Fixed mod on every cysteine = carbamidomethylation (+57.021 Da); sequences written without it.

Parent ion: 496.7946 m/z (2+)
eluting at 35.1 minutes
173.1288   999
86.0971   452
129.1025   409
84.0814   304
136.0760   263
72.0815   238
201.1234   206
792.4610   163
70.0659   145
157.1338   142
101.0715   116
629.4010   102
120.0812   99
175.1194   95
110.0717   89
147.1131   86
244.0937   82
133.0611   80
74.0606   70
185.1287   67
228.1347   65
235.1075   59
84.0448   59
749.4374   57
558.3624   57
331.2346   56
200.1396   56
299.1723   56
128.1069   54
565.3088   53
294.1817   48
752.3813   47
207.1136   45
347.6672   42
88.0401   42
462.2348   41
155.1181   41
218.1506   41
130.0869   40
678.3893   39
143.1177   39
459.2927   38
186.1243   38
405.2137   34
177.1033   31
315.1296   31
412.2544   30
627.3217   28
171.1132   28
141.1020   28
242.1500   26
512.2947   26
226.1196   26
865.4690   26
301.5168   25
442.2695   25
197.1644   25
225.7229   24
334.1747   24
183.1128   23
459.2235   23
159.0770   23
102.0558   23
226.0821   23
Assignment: TVYAVQLAK - confident, 99%
Elemental formula: C46H77N11O13; Theoretical neutral mass: 991.5702 Da; Intensity explained: 75%; Cleavages seen: 7 of 8; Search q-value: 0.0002; Protein match: histidine kinase (OGH68_26225, A0ABY6IC99); Taxon: Streptomyces peucetius; Precursor neutral mass: 991.575 Da; Residues whose order the peaks leave open: T1-V2
Assigned peaks: Imm-V = 72.0815, a1 = 74.0606, Imm-Q-NH3 = 84.0448, Imm-K-NH3 = 84.0814, Imm-L/I = 86.0971, Imm-Q = 101.0715, y1-H2O = 129.1025, y1-NH3 = 130.0869, Imm-Y = 136.0760, int. AV-CO = 143.1177, y1 = 147.1131, int. LA-CO = 157.1338, int. AV = 171.1132, a2 = 173.1288, b2-H2O = 183.1128, int. LA = 185.1287, y2-H2O = 200.1396, b2 = 201.1234, int. YA-CO = 207.1136, y2 = 218.1506, int. VQ = 228.1347, int. YA = 235.1075, int. QL = 242.1500, int. AVQ = 299.1723, y3 = 331.2346, int. VYA = 334.1747, int. AVQL = 412.2544, y4-NH3 = 442.2695, y4 = 459.2927, int. YAVQ = 462.2348, y5 = 558.3624, y6 = 629.4010, y7 = 792.4610

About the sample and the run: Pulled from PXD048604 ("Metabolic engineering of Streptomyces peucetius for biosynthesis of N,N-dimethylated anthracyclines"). Species sampled: Streptomyces peucetius subsp. caesius. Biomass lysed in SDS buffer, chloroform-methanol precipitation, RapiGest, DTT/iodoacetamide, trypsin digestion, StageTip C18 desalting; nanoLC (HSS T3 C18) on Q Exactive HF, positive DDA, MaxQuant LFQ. The peptides result from digestion with trypsin. The spectra come from Q Exactive HF, and fragmentation was by HCD.